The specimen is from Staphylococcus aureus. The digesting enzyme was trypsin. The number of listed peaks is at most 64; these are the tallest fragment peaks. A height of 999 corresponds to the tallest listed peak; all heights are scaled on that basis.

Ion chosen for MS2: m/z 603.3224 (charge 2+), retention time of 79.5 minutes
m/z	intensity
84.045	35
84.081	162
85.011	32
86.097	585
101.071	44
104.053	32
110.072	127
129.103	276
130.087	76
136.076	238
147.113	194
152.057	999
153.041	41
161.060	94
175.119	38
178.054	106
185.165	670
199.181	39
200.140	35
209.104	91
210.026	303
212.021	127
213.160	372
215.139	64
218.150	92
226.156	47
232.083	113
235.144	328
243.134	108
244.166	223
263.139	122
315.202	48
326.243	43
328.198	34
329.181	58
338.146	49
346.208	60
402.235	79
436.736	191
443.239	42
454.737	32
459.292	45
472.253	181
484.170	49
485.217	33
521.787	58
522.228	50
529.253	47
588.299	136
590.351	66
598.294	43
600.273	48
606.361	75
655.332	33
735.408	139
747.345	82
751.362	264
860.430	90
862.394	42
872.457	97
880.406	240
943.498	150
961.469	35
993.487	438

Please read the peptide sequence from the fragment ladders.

With a charge of 2+, the precursor at m/z 603.3224 amounts to 1204.630 Da as a neutral molecule.

For the y series, read from the C-terminus and start from water plus a proton (19.018):
y1 147.113: +128.095 = K
y2 218.150: +71.037 = A
y3 346.208: +128.058 = Q
y4 459.292: +113.084 = L/I
y5 606.361: +147.069 = F
y6 735.408: +129.047 = E
y7 872.457: +137.049 = H
y8 943.498: +71.041 = A
What remains between the final y ion and the whole peptide (MH+)? 262.14 = perhaps V + Y (order unknown)

b ladder, starting at 1.007 for a proton, read from the N-terminus:
b2 263.139: +262.132 = perhaps V + Y (order unknown)
b ion 600.273: +337.134 = a gap of unknown composition
b ion 747.345: +147.072 = F
b ion 860.430: +113.085 = L/I
The gap from the last b ion to the whole peptide (MH+, less water) is 327.20, which corresponds to a gap of unknown composition

So far the sequence reads [gap 262.132]AHEFLQAK, with masses in place of the unread parts. Leu and Ile weigh the same, so both are written L.

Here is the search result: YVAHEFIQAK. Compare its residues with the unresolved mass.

262.132 = YV (calculated 262.132)
Whole peptide: calculated 1204.624 Da, measured 1204.630.

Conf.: 99%
Peak assignments: imm. E-H2O = 84.045, imm. K-NH3 = 84.081, imm. L/I = 86.097, imm. Q = 101.071, imm. H = 110.072, y1-H2O = 129.103, y1-NH3 = 130.087, imm. Y = 136.076, y1 = 147.113, y2-H2O = 200.140, y2 = 218.150, a2 = 235.144, b2 = 263.139, y3-H2O = 328.198, y3-NH3 = 329.181, internal AHE = 338.146, y3 = 346.208, y7++ = 436.736, y4 = 459.292, y8++ = 472.253, internal AHEF = 485.217, y9++ = 521.787, b5 = 600.273, y5 = 606.361, y6 = 735.408, b6 = 747.345, b7 = 860.430, y7 = 872.457, y8 = 943.498